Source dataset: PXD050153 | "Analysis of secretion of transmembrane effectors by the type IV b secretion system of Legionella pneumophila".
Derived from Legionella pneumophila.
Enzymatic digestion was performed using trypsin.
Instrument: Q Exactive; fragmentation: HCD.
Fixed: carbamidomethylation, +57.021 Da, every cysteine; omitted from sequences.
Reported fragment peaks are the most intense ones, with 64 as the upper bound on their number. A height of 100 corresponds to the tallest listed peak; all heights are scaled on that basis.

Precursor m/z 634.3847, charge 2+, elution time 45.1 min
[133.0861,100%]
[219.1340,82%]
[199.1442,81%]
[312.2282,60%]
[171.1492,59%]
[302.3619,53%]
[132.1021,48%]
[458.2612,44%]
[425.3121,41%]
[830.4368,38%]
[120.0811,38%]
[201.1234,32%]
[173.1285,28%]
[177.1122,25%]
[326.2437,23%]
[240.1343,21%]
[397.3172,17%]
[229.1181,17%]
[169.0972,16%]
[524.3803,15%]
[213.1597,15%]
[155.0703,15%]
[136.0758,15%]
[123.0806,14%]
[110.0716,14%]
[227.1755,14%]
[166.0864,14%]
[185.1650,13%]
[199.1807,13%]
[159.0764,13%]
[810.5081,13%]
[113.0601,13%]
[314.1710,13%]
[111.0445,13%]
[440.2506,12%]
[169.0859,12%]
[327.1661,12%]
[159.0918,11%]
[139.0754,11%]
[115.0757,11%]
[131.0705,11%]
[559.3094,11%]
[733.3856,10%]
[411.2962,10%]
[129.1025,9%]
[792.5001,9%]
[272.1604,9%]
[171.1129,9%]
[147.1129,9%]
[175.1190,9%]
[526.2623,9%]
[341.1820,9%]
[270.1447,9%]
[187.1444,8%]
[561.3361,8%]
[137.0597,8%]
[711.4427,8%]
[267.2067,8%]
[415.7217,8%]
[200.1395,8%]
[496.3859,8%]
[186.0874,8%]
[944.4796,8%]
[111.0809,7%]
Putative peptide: VVLLVGQTPAASL 99%
Molecular formula: C58H102N14O17
Monoisotopic mass: 1266.7547 Da
Cleavages seen: 8 of 12
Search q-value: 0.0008
Cleavage: one end was not made by the enzyme
Order not shown by the fragments: G6-Q7, P9-A11
Explained peaks:
| m/z | ion |
|---|---|
| 132.1021 | y1 |
| 171.1492 | a2 |
| 199.1442 | b2 |
| 201.1234 | y2-18 |
| 219.1340 | y2 |
| 240.1343 | int(PAA) |
| 270.1447 | int(TPA) |
| 272.1604 | y3-18 |
| 312.2282 | b3 |
| 326.2437 | int(VLL) |
| 327.1661 | int(QTP) |
| 341.1820 | int(TPAA) |
| 397.3172 | a4 |
| 425.3121 | b4 |
| 440.2506 | y5-18 |
| 458.2612 | y5 |
| 496.3859 | a5 |
| 524.3803 | b5 |
| 559.3094 | y6 |
| 792.5001 | b8-18 |
| 810.5081 | b8 |